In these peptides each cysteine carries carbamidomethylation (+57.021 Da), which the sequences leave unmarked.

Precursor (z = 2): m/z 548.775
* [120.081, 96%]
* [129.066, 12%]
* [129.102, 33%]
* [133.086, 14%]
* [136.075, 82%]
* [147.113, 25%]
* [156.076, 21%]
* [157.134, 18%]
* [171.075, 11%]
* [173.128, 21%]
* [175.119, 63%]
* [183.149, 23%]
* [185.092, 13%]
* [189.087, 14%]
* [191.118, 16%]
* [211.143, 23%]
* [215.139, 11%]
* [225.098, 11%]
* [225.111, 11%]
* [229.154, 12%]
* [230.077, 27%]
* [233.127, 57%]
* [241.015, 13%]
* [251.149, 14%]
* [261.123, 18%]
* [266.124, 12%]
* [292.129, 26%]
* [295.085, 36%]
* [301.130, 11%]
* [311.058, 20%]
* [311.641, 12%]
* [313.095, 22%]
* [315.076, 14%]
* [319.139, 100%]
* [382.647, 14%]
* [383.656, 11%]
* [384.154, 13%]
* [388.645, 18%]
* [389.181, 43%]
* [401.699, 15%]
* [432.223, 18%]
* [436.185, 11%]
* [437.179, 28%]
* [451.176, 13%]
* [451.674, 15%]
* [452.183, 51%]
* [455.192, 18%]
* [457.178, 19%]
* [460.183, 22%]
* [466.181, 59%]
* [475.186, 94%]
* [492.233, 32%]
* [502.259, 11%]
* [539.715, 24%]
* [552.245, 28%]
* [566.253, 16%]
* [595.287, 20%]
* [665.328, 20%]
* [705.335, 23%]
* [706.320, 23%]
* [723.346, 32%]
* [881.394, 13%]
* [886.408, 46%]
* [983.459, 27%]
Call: LPYQYLHY (high)
Mods: none; Molecular formula: C55H73N11O13; Calculated monoisotopic mass: 1095.5389 Da; Share of listed intensity explained: 33%; Protein match: Endoplasmic reticulum protein SC65 (P3H4, Q92791); Protein positions: 143-150; Stretches of unproven order: H7-Y8
Ions assigned:
mz,ion
136.075,immonium Y
183.149,a(2)
211.143,b(2)
301.130,y(2)-18
319.139,y(2)
389.181,int(PYQ)
432.223,y(3)
455.192,int(YQY)
492.233,y(7)^2
502.259,b(4)
552.245,int(PYQY)
595.287,y(4)
665.328,b(5)
706.320,y(5)-17
723.346,y(5)
886.408,y(6)
983.459,y(7)

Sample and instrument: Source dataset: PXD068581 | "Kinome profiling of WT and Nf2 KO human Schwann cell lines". Organism(s): Homo sapiens. Sample details: strain: hTERT ipn02.3 2lambda Schwann cell line; material: cultured Schwann cells; genotype: NF2 knockout; clone: NF2 knockout clone 3; medium: DMEM with 10% fetal bovine serum; extract: multiplexed kinase inhibitor bead (MIB) enrichment. Digest: trypsin. Acquired on Q Exactive HF with HCD.